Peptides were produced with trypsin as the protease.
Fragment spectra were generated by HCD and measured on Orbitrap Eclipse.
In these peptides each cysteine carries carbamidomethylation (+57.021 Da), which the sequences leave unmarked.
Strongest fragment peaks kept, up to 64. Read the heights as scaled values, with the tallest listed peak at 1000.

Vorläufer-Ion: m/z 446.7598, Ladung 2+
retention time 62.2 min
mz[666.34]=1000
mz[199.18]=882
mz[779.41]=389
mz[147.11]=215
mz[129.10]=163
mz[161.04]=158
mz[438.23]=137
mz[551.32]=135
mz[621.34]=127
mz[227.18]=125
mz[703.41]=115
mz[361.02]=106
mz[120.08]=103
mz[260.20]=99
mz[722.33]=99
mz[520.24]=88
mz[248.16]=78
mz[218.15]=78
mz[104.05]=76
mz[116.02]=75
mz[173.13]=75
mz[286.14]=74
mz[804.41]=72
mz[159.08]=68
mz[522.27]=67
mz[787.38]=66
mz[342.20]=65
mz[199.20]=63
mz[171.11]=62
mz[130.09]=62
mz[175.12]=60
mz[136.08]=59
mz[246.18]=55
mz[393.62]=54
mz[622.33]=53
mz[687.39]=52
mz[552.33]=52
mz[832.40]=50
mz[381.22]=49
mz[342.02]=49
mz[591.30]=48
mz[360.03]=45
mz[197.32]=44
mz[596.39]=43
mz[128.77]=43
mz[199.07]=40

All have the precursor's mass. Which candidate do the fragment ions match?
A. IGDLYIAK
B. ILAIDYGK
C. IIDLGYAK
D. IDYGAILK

C, which is IIDLGYAK.

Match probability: 0.99
Peak annotations:
666.34 y(6)
199.18 a(2)
147.11 y(1)
129.10 y(1)-H2O
438.23 y(4)
551.32 y(5)
227.18 b(2)
218.15 y(2)
286.14 int DLG
342.20 b(3)
171.11 int LG
130.09 y(1)-NH3
136.08 Y immonium
381.22 y(3)